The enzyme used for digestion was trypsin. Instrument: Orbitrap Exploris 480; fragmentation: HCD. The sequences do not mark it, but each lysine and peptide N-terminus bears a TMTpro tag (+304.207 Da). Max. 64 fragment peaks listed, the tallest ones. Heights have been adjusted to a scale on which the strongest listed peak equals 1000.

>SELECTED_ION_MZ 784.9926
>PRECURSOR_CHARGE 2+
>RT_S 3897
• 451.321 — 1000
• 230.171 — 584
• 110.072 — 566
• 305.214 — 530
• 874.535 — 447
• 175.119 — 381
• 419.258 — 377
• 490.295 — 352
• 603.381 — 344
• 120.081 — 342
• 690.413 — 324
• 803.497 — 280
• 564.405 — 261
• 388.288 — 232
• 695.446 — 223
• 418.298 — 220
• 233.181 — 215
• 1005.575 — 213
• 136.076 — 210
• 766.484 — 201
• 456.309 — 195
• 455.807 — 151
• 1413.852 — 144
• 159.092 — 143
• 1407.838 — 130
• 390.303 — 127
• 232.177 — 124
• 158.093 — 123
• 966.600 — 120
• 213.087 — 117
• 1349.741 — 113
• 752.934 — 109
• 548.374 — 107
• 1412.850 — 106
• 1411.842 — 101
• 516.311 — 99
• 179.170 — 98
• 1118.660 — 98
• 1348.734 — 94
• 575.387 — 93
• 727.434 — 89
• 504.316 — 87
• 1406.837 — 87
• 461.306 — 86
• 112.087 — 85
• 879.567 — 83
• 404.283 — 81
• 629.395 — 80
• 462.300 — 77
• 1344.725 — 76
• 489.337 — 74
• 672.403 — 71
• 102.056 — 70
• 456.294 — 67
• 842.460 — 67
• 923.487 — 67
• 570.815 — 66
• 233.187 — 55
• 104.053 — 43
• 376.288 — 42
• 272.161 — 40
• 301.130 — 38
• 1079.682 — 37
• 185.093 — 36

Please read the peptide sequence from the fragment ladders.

In neutral form, the 2+ precursor at m/z 784.9926 has a mass of 1567.971 Da.

Starting from water plus a proton (19.018), the y series reads from the C-terminus:
y1 451.321: +432.303 = K(+304.21)
y2 564.405: +113.084 = L/I
y3 695.446: +131.041 = M
y4 766.484: +71.038 = A
y5 879.567: +113.083 = L/I
y6 966.600: +87.033 = S
y7 1079.682: +113.082 = L/I
Step from the final y ion to the whole peptide (MH+): 489.30 = maybe A + N, or G + Q, after taking off the terminal +304.21; order not shown

b series (read from the N-terminus; start 1.007, a proton):
b1 419.258: +418.251 = N with the terminal +304.21
b2 490.295: +71.037 = A
b3 603.381: +113.086 = L/I
b4 690.413: +87.032 = S
b5 803.497: +113.084 = L/I
b6 874.535: +71.038 = A
b7 1005.575: +131.040 = M
b8 1118.660: +113.085 = L/I
Whole peptide (MH+, less water) minus the last b ion: 432.31 = K(+304.21)

The peptide in the match is NALSLAMLK, at 1567.962 Da by calculation. These steps cannot tell L from I.

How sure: firm, 99%
Fragment assignments: 104.053 -> imm(M); 272.161 -> int. ALS; 305.214 -> whole tag; 419.258 -> b1; 451.321 -> y1; 462.300 -> a2; 490.295 -> b2; 564.405 -> y2; 575.387 -> a3; 603.381 -> b3; 672.403 -> b4-H2O; 690.413 -> b4; 695.446 -> y3; 766.484 -> y4; 803.497 -> b5; 874.535 -> b6; 879.567 -> y5; 966.600 -> y6; 1005.575 -> b7; 1079.682 -> y7; 1118.660 -> b8